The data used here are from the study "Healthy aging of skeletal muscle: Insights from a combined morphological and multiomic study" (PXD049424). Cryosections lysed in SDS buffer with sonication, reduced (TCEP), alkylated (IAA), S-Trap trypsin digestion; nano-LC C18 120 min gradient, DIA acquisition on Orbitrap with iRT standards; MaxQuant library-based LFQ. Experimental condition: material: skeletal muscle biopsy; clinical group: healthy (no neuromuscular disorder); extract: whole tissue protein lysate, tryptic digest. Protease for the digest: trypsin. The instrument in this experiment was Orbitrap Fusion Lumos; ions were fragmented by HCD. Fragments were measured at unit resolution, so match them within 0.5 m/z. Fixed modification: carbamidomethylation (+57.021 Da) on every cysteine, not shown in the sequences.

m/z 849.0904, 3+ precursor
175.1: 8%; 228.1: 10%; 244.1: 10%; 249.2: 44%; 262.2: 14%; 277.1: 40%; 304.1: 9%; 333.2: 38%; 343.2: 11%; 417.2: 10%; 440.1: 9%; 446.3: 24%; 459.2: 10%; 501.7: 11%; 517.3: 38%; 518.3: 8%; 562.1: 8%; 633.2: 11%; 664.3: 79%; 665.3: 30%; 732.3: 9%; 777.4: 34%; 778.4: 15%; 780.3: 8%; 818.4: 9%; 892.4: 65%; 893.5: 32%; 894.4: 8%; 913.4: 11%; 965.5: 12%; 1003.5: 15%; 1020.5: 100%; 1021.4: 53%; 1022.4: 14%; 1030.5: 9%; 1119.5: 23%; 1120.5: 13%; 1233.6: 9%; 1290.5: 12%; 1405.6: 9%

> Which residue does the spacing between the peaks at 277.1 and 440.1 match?
The two peaks differ by 163.0; this matches tyrosine (Y), residue mass 163.1.

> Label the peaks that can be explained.
y1	175.1
y2-H2O	244.1
a2	249.2
y2	262.2
b2	277.1
y3	333.2
b6²⁺	343.2
b3	440.1
y4	446.3
y5	517.3
y5 isotope	518.3
y6	664.3
y6 isotope	665.3
y7	777.4
y7 isotope	778.4
b7-H2O	780.3
b15-H2O²⁺	818.4
y8	892.4
y8 isotope	893.5
b8	913.4
y18-H2O²⁺	965.5
y9-NH3	1003.5
y9	1020.5
y9 isotope	1021.4
y10	1119.5
y10 isotope	1120.5
y11	1233.6
y12	1290.5
y13	1405.6

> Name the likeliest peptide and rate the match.
YLYSASIDLNDGNVQDIFALASR (confidence 0.99)

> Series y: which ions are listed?
y1, y2, y3, y4, y5, y6, y7, y8, y9, y10, y11, y12 and y13.